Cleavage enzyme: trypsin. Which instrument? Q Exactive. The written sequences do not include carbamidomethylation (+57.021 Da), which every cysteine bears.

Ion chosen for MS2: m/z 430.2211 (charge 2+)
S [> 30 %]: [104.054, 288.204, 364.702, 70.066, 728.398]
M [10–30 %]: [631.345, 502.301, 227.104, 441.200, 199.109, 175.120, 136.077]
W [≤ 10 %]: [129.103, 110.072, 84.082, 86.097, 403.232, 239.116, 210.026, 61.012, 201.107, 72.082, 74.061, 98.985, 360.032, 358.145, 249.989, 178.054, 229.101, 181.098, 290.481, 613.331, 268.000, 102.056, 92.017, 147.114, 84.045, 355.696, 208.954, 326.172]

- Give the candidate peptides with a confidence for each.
  MPEVDLR
ID confidence: 99%
Could also be: n/a

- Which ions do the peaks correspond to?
  immonium P 70.066 | immonium V 72.082 | immonium E-H2O 84.045 | immonium L/I 86.097 | immonium E 102.056 | immonium M 104.054 | y1 175.120 | int(PE-CO) 199.109 | a2 201.107 | int(PE) 227.104 | b2 229.101 | y2 288.204 | int(PEV) 326.172 | y6-H2O^2 355.696 | b3 358.145 | y6^2 364.702 | y3 403.232 | int(PEVD) 441.200 | y4 502.301 | y5-H2O 613.331 | y5 631.345 | y6 728.398

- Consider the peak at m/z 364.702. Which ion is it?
  m/z 364.702 corresponds to y6^2, i.e. the last 6 residues (PEVDLR), charge 2+.

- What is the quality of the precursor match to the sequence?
  Error +0.8 ppm vs. calculated m/z 430.2207.

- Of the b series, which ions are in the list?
  b2 and b3.

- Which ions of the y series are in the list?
  y1, y2, y3, y4, y5 and y6.